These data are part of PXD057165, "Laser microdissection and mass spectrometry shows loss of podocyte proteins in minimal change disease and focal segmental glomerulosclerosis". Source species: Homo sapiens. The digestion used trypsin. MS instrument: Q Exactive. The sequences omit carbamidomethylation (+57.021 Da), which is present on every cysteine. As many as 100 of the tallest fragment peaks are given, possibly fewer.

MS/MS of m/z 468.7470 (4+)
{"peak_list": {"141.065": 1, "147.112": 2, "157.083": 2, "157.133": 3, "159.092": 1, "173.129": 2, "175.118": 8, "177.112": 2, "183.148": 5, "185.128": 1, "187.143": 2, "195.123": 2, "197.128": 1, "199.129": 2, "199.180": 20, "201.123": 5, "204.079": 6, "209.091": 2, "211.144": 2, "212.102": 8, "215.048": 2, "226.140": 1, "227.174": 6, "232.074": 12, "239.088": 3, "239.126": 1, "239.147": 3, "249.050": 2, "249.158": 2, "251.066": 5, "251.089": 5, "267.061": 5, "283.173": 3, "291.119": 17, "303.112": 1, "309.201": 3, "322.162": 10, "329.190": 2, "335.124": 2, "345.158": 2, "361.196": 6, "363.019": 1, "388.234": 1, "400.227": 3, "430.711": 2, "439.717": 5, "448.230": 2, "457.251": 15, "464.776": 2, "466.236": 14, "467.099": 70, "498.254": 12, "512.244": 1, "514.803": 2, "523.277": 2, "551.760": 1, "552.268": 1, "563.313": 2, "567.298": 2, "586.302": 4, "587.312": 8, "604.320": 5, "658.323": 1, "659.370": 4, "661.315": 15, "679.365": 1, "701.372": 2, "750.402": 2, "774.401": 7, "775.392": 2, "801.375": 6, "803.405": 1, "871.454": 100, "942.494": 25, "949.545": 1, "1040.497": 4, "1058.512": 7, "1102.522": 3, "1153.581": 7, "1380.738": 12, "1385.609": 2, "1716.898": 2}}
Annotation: y(1) +R 175.12; y(3) +GP 329.19; y(4) +A 400.23; y(5) +G 457.25; y(6) +F 604.32; y(7) +P 701.37; b(7) 2+ 448.23; b(8) +Y 1058.51; b(9) 2+ +L 586.30; b(7)-NH3 2+ 439.72; b(8)-H2O 1040.50; b(9)-H2O 1153.58
Peptide candidates:
#1 QQHRPFTYLPFGAGPR	90%
Mods: none
Explained intensity: 12%
Observed mass: 1870.959 Da
Order not shown by the fragments: Q1-T7, G14-P15